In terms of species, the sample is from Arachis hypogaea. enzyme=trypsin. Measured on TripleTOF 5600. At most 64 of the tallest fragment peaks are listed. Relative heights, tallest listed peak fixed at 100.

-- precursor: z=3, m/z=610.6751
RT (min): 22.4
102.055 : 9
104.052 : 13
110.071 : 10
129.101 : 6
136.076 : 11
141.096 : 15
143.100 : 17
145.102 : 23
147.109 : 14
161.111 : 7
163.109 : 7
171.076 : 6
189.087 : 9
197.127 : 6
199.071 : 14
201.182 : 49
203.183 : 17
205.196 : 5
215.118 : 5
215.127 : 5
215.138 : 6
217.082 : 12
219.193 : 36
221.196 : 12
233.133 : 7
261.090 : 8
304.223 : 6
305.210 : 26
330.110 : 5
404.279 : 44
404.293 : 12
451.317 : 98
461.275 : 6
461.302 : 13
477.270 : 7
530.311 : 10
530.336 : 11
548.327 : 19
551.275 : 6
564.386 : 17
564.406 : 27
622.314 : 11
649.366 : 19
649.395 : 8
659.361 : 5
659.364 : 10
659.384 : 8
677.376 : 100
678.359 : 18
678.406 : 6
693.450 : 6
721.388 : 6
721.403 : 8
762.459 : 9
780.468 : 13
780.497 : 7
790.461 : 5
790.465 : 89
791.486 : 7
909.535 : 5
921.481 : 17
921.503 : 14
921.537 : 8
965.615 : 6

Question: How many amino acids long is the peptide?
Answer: Residue count: 11.

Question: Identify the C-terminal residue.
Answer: Lysine [K].

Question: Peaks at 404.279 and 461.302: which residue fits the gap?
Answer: The gap equals 57.023 and corresponds to glycine (G), which has a residue mass of 57.021.

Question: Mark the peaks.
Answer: 451.317 y1+ +K(itraq8), 564.406 y2+ +I, 693.450 y3+ +E, 780.468 y4+ +S, 909.535 y5+ +E, 404.279 b1+ +(itraq8)-V, 461.302 b2+ +G, 548.327 b3+ +S, 677.376 b4+ +E, 790.461 b5+ +L, 921.503 b6+ +M, 762.459 y4-H2O+, 659.364 b4-H2O+, 102.055 imm E, 104.052 imm M, 305.210 tag ion

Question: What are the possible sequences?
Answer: (itraq8)-VGSELMESEIK(itraq8)
How sure: 0.99

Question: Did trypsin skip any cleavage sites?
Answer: Zero missed sites.